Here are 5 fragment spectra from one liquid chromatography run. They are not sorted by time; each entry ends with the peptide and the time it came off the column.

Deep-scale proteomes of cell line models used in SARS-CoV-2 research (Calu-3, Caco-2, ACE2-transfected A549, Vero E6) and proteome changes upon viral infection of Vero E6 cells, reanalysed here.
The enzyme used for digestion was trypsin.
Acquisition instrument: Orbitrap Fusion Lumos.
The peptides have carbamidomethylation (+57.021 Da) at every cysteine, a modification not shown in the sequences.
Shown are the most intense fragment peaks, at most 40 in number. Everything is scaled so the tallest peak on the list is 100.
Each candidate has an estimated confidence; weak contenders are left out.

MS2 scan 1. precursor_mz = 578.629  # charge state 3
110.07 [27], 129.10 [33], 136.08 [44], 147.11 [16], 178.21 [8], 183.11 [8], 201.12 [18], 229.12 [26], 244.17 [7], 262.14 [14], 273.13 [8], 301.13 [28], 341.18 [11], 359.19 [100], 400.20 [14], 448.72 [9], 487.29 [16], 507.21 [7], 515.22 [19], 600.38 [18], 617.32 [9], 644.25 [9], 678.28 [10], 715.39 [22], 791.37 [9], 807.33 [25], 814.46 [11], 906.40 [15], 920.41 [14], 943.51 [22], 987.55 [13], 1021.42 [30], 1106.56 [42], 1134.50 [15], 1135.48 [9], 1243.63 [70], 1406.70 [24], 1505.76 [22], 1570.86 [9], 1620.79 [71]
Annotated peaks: 359.19 [y3]; 1620.79 [y13]; 1243.63 [y10]; 136.08 [Imm-Y]; 1106.56 [y9]; 129.10 [y1-H2O]; 301.13 [internal-YH]; 110.07 [Imm-H]; 229.12 [b2]; 1406.70 [y11]; 1505.76 [y12]; 943.51 [y8]; 715.39 [y6]; 515.22 [internal-DVYH]; 600.38 [y5]; 201.12 [a2]; 487.29 [y4]; 147.11 [y1]; 1134.50 [b9]; 400.20 [internal-VYH]; 262.14 [y2]; 920.41 [b7]; 814.46 [y7]; 341.18 [y3-H2O]; 791.37 [b6]; 273.13 [internal-YH-CO]; 507.21 [internal-YEVD]
Call: IDVYHYEVDIKPDK
Match confidence: very strong
RT (min): 9.2

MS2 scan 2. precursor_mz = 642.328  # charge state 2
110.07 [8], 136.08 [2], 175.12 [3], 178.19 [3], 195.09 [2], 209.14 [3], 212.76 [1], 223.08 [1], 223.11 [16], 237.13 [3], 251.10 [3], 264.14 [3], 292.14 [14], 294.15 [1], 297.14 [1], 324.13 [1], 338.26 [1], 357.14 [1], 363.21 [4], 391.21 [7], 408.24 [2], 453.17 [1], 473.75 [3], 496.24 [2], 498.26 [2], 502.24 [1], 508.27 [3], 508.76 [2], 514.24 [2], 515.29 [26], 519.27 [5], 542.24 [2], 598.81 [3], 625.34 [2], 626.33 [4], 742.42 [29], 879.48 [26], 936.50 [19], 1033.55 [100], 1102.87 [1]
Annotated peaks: 1033.55 [y10]; 742.42 [y7]; 879.48 [y8]; 515.29 [y5]; 936.50 [y9]; 223.11 [a2]; 292.14 [internal-PGH]; 110.07 [Imm-H]; 391.21 [internal-PGHV]; 519.27 [internal-PGHVQ]; 626.33 [y6-NH3]; 508.27 [y10-H2O²⁺]; 598.81 [y11²⁺]; 237.13 [internal-HV]; 251.10 [b2]; 175.12 [y1]; 209.14 [internal-HV-CO]; 625.34 [y6-H2O]; 195.09 [internal-GH]; 498.26 [y5-NH3]; 136.08 [Imm-Y]; 294.15 [internal-GHV]
Call: SYPGHVQPATAR
Match confidence: very strong
RT (min): 3.5

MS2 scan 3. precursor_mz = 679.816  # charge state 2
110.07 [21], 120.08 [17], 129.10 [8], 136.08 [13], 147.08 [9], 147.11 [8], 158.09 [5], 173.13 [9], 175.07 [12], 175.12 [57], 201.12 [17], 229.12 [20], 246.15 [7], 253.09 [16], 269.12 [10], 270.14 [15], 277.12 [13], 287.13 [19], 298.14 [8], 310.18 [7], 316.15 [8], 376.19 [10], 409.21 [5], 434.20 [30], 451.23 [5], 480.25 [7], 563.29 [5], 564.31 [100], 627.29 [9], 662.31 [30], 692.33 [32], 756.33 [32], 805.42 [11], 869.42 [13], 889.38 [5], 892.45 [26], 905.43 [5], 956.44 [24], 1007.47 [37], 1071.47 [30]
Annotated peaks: 175.12 [y1]; 1007.47 [y9-CH4SO]; 692.33 [y6-CH4SO]; 756.33 [y6]; 1071.47 [y9]; 892.45 [y8-CH4SO]; 956.44 [y8]; 270.14 [b3-H2O]; 136.08 [Imm-Y]; 869.42 [y7]; 175.07 [b2]; 805.42 [y7-CH4SO]; 147.08 [a2]; 627.29 [y5]; 316.15 [internal-SLD]; 298.14 [internal-SLD-H2O]; 246.15 [y2]; 480.25 [y4]; 158.09 [y1-NH3]; 563.29 [y5-CH4SO]; 409.21 [y3]
Call: SSLDSIEM(ox)AYAR
Match confidence: very strong
RT (min): 9.8

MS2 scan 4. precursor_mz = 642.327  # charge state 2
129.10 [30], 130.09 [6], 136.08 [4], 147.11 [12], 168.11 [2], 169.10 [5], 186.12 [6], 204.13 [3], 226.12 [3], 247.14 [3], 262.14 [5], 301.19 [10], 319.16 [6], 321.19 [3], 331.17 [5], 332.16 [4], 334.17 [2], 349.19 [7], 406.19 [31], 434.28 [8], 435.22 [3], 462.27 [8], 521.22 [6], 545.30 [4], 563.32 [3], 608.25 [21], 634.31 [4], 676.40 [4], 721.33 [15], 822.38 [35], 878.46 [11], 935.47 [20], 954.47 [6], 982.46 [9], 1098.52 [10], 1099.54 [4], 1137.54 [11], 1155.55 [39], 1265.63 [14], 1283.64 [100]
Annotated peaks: 1283.64 [precursor]; 1155.55 [y11]; 822.38 [y8]; 406.19 [y4]; 129.10 [y1-H2O]; 608.25 [y6]; 935.47 [y9]; 721.33 [y7]; 147.11 [y1]; 1137.54 [b11]; 878.46 [b8]; 1098.52 [y10]; 462.27 [b4]; 434.28 [a4]; 349.19 [b3]; 186.12 [b2]; 319.16 [y3]; 130.09 [y1-NH3]; 521.22 [y5]; 169.10 [b2-NH3]; 331.17 [b3-H2O]; 262.14 [y2]; 676.40 [b6]; 136.08 [Imm-Y]; 332.16 [b3-NH3]; 563.32 [b5]; 321.19 [a3]; 435.22 [internal-GYLT]; 334.17 [internal-GYL]; 168.11 [b2-H2O]
Call: KGYLTLSDSGDK
Match confidence: very strong
RT (min): 6.0

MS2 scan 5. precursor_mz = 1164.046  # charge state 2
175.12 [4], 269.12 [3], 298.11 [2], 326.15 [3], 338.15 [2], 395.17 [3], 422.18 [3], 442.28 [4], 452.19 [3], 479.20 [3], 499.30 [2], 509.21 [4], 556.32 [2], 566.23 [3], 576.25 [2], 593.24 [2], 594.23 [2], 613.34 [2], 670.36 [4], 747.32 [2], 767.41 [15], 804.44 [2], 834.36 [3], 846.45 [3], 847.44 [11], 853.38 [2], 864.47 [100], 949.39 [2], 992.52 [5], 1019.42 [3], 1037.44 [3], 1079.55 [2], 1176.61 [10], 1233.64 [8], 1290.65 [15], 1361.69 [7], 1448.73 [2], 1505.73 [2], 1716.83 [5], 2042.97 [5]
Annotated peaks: 864.47 [y10]; 1290.65 [y15]; 767.41 [y9]; 847.44 [y10-NH3]; 1176.61 [y13]; 1233.64 [y14]; 992.52 [y11]; 670.36 [y8]; 442.28 [y4]; 175.12 [y1]; 1019.42 [b16-H2O]; 326.15 [b5]; 269.12 [internal-GGGP]; 422.18 [b7-H2O]; 1037.44 [b16]; 479.20 [b8-H2O]; 613.34 [y7]; 499.30 [y5]; 556.32 [y6]; 1079.55 [y12]; 1505.73 [y18]; 1448.73 [y17]; 747.32 [b12-H2O]
Call: GGGGPGGGGPGGGGASGGPSQPPGGGGPGIR
Match confidence: strong
RT (min): 6.2